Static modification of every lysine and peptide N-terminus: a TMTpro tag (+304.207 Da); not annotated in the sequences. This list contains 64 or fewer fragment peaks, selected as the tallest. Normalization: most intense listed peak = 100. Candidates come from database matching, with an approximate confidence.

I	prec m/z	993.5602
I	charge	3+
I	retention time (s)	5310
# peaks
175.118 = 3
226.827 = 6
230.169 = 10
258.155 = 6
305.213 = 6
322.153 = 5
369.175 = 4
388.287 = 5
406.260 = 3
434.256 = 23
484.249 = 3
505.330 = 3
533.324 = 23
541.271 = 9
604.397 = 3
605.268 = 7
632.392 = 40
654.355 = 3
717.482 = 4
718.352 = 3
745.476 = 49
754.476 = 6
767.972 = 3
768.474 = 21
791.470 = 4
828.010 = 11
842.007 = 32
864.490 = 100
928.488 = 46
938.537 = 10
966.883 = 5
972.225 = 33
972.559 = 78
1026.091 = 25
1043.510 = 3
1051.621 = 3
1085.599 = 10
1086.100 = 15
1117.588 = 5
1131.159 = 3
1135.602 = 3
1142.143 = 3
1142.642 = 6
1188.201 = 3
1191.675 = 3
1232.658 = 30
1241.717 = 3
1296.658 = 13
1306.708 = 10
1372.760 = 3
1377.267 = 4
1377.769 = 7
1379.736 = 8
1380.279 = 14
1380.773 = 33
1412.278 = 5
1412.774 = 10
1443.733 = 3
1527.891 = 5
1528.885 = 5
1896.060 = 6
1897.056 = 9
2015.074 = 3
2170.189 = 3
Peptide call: EVVLPFNKFPGVDPLLGPEM[Oxidation]R
Match probability: 0.99
Other contenders: none close
Modifications: oxidation on M20
Monoisotopic mass: 2977.6596 Da
Precursor error: -0.3 ppm
Share of listed intensity explained: 78%
Bond coverage: 12 of 20
Marked peaks:
175.118 y1 +R
322.153 y2 +M[Oxidation]
605.268 y5 +GPE
718.352 y6 +L
928.488 y8 +PL
1043.510 y9 +D
1296.658 y12 +PGV
1443.733 y13 +F
1117.588 y17++
434.256 b1 +E
533.324 b2 +V
632.392 b3 +V
745.476 b4 +L
768.474 b8++
842.007 b9++ +F
1026.091 b13++
1131.159 b15++ +PL
258.155 y2-CH4SO
484.249 y4-CH4SO
541.271 y5-CH4SO
654.355 y6-CH4SO
864.490 y8-CH4SO
1135.602 y11-CH4SO
1232.658 y12-CH4SO
1379.736 y13-CH4SO
2170.189 y17-CH4SO
1085.599 y17-CH4SO++
406.260 a1
505.330 a2
604.397 a3
717.482 a4
972.225 precursor-CH4SO+++
369.175 internal PGVD
791.470 internal PFNK
938.537 internal PFNKF
305.213 cleaved tag
972.559 precursor-CH4SO+++ iso1
1086.100 y17-CH4SO++ iso1

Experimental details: Enzymatic digestion was performed using trypsin. Spectra were acquired on Orbitrap Fusion Lumos.